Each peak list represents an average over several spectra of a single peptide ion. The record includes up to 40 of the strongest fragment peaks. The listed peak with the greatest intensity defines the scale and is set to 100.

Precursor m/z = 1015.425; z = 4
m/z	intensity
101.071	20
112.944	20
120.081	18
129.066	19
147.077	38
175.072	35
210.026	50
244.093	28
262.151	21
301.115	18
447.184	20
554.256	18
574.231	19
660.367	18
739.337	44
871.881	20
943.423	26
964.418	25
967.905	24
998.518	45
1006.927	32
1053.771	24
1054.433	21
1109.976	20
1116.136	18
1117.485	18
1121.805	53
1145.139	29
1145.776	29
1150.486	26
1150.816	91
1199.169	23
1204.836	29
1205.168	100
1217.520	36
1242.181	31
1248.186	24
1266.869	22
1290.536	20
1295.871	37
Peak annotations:
262.151 → y2
554.256 → y4
739.337 → y6
943.423 → y8
1117.485 → y10
1150.486 → y35 3+
1204.836 → y36 3+
175.072 → b2
447.184 → b5
244.093 → b3-H2O
301.115 → b4-H2O
147.077 → a2
101.071 → immonium Q
120.081 → immonium F
1150.816 → y35 3+ 13C
1205.168 → y36 3+ 13C
Peptide matches:
1. SSSGQYSGFGQHGSGSDQSSGFGQHGTGSGQSSGFGQYESR (0.60)

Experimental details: Origin (species): Escherichia coli. Fragmentation method: HCD.